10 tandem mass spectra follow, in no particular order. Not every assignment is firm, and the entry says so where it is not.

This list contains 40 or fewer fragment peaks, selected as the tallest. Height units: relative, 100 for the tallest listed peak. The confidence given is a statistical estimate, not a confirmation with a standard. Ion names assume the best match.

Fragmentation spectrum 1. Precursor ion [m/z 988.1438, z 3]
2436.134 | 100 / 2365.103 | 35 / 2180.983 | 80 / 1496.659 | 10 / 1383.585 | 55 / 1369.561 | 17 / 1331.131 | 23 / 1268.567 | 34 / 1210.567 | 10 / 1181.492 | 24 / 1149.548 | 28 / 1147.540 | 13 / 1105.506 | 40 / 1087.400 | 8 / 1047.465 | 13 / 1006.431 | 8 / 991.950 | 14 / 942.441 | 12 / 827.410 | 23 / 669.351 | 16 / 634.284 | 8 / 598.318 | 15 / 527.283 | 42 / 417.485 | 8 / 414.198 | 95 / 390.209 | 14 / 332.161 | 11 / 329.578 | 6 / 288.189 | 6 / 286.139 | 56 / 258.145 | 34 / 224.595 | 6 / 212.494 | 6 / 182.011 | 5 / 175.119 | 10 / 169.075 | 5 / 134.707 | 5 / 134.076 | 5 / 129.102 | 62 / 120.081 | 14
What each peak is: y1 +R 175.12, y3 +NT 390.21, y7 827.41, y8 +D 942.44, y9 +Y 1105.51, y10 +Y 1268.57, y11 +D 1383.59, y12 +L 1496.66, y18 2180.98, y19++ +I 1147.54, y20 +A 2365.10, y21 +A 2436.13, b2 +(cam)-VE 286.14, b3 +Q 414.20, b4 +I 527.28, b5 +A 598.32, b6 +A 669.35, a1 129.10, a2 258.15
Match: (cam)-VEQIAAIAQELNELDYYDSHNVNTR [0.65] / VE(cam)QIAAIAQELNELDYYDSHNVNTR [0.10] / another sequence or form [0.25]

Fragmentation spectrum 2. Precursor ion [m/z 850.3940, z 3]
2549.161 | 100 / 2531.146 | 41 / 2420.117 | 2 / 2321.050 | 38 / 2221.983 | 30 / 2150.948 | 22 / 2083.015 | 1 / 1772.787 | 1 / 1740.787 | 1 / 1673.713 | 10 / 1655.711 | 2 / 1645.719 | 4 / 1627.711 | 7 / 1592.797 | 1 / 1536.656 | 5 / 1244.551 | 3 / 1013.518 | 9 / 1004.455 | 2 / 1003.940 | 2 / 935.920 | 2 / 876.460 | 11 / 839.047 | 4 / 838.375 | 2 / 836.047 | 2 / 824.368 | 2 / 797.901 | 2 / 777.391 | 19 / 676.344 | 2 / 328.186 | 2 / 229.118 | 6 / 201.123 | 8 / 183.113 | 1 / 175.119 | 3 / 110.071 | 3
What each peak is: y1 +R 175.12, y5 676.34, y6 +T 777.39, y7 +V 876.46, y8 +H 1013.52, y13 1627.71, y14 +L 1740.79, y18 2150.95, y19 +A 2221.98, y20 +V 2321.05, y21 +V 2420.12, b2 +EV 229.12, b3 +V 328.19, b12 1244.55, b14 +YE 1536.66, b15 +H 1673.71, b16 +V 1772.79, b15-H2O 1655.71, a2 201.12, a15 1645.72, p 2549.16, imm(H) 110.07
Match: EVVAGSHELGQDYEHVTMLQER plus a sodium ion in place of a proton (+21.982 Da), site not determined [0.90]

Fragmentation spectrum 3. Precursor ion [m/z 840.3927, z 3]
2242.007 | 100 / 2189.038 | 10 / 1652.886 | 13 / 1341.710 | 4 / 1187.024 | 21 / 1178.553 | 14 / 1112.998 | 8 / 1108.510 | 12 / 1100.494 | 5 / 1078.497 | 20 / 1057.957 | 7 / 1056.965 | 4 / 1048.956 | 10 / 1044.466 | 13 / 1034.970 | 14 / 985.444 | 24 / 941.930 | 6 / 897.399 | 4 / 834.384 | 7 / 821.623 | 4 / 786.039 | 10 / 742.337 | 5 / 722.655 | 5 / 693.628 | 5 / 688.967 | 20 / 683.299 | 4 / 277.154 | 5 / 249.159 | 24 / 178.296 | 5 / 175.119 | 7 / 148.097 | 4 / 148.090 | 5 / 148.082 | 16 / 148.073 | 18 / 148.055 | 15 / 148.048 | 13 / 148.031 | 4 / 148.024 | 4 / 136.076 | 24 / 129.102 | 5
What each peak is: y16++ 834.38, y18++ +SQ 941.93, y20++ +VS 1034.97, y21++ +S 1078.50, y23++ +LS 1178.55, y23+++ 786.04, b2 +YL 277.15, y1-H2O 129.10, y22-H2O++ 1113.00, b22-NH3 2189.04, a2 249.16, imm(Y) 136.08
Match: YLSSVSSQETQGGPLAPMTGTIEK, carrying a calcium ion in place of two protons (+37.947 Da) at an undetermined site [0.40] / another sequence or form [0.60]

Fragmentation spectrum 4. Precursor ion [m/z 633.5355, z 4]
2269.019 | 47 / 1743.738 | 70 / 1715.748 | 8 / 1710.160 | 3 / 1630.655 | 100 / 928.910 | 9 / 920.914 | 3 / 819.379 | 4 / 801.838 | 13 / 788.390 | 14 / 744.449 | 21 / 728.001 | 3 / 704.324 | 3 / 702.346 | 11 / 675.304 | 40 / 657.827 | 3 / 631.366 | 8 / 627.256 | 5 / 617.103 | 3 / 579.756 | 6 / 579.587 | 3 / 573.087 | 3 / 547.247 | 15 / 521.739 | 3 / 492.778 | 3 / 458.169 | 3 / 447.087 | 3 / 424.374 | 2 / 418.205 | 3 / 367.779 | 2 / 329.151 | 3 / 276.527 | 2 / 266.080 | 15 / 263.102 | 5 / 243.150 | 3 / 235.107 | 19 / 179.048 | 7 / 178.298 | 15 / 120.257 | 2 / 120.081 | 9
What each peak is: y3 +ENR 418.21, y4 +E 547.25, y5 +Q 675.30, y6 +L 788.39, y19 2269.02, b2 +DF 263.10, b14 1630.66, b15 +L 1743.74, y5-H2O++ 329.15, a2 235.11, a15 1715.75, imm(F) 120.08
Match: DFSALESQLQDTQELLQEENR and a calcium ion in place of two protons (+37.947 Da), position not fixed by the fragments [0.40] / another sequence or form [0.60]

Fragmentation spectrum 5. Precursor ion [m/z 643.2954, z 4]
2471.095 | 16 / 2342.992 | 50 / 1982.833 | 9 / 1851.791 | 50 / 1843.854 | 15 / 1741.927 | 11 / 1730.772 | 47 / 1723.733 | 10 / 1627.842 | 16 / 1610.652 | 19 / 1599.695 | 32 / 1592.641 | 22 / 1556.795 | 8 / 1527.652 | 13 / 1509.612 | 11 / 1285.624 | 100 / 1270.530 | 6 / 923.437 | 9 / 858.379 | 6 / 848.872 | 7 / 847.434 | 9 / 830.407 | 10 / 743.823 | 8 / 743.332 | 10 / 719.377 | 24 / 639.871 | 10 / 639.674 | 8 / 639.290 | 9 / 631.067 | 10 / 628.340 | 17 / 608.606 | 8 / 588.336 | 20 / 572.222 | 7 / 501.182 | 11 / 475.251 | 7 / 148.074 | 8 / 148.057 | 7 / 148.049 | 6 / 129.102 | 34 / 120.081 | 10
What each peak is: y4 475.25, y5 +L 588.34, y6 +M 719.38, y7 +Q 847.43, y14 1599.70, y20 2342.99, y21 +K 2471.10, b7 858.38, b13 1509.61, b14 +T 1610.65, b15 +I 1723.73, b16 +Q 1851.79, b17 +M 1982.83, y1-H2O 129.10, y7-NH3 830.41, b14-H2O 1592.64
Match: VKDQEEELDEQAGTIQMLEQAK with a calcium ion in place of two protons (+37.947 Da) (unlocalised) [0.40] / another sequence or form [0.60]

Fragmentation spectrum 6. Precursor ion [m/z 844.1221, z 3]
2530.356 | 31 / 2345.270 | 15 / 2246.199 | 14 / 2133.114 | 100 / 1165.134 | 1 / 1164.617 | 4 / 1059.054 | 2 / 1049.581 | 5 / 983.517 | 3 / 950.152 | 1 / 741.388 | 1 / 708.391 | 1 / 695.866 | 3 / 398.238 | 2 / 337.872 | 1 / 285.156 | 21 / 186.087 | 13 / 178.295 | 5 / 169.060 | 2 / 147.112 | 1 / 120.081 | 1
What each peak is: y1 +K 147.11, y6 708.39, y9 +VEL 1049.58, y19 2133.11, y20 +L 2246.20, y21 +V 2345.27, b2 +GQ 186.09, b3 +V 285.16, b4 +L 398.24, b14++ 741.39, y21-NH3++ 1164.62, b2-NH3 169.06, p 2530.36
Match: GQVLPAHTLLNTVDVELIYEGVK + a sodium ion in place of a proton (+21.982 Da) (site open) [0.40] / another sequence or form [0.60]

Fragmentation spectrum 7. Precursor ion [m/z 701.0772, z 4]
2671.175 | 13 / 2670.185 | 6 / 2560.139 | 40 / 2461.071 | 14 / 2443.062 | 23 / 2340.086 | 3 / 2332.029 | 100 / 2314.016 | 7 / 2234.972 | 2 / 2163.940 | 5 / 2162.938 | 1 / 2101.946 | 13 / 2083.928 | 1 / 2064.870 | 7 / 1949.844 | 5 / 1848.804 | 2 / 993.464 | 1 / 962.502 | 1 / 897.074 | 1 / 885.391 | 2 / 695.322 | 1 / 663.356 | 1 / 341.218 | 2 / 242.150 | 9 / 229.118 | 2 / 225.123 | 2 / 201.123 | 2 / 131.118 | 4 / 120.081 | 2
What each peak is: none
Match: unidentified

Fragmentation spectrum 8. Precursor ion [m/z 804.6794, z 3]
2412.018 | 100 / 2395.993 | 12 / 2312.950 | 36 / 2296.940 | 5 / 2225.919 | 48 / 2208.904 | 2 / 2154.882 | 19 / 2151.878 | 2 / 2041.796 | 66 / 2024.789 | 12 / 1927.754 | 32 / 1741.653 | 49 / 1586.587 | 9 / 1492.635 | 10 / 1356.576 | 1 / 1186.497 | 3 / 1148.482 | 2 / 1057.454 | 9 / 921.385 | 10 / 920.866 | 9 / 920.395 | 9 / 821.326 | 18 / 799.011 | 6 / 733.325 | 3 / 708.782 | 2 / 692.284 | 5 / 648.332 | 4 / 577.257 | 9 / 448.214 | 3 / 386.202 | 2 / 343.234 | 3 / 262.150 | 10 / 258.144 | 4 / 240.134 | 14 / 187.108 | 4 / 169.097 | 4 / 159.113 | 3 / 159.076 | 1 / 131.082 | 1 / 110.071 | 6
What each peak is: y8 921.39, y19 2225.92, y20 +S 2312.95, b2 +VS 187.11, b6 692.28, b7 +E 821.33, y19-NH3 2208.90, y20-NH3++ 1148.48, b2-H2O 169.10, a2 159.11, p-NH3+++ 799.01, p 2412.02
Match: VSENDFEDLLSNQGFSSRSDK with a calcium ion in place of two protons (+37.947 Da); the site is not settled [0.35] / another sequence or form [0.65]

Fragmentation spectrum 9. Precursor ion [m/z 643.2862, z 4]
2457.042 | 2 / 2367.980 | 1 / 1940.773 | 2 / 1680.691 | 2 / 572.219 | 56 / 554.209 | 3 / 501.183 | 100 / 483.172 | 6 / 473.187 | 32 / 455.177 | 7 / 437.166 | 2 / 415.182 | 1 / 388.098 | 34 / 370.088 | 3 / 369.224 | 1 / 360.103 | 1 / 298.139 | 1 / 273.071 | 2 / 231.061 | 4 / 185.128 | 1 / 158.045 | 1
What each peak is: y20 2457.04, b2 +IA 185.13, b14 1680.69, b16 +ME 1940.77, y19-H2O 2367.98
Match: IAQLEEELEEEQSNMELLNDR with a calcium ion in place of two protons (+37.947 Da) (unlocalised) [0.25] / another sequence or form [0.75]

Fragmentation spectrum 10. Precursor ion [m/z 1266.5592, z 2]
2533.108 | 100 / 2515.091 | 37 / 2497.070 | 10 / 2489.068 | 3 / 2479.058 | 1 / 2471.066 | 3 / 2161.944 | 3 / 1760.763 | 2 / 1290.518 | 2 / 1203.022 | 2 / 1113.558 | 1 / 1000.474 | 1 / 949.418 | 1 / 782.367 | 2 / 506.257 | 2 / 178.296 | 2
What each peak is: y6 506.26, y8 +FE 782.37, y13 1290.52, b8 1000.47, b9 +L 1113.56, b16++ 949.42
Match: EIETYHNLLEGGQEDFESSGAGK with a sodium ion in place of a proton (+21.982 Da); the site is not settled [0.40] / another sequence or form [0.60]

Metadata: In terms of species, the sample is from Homo sapiens. Protease used: trypsin. Instrument used: Orbitrap Fusion Lumos. These are deconvoluted peaks, so an ion of higher charge, the precursor included, can appear at its 1+ m/z.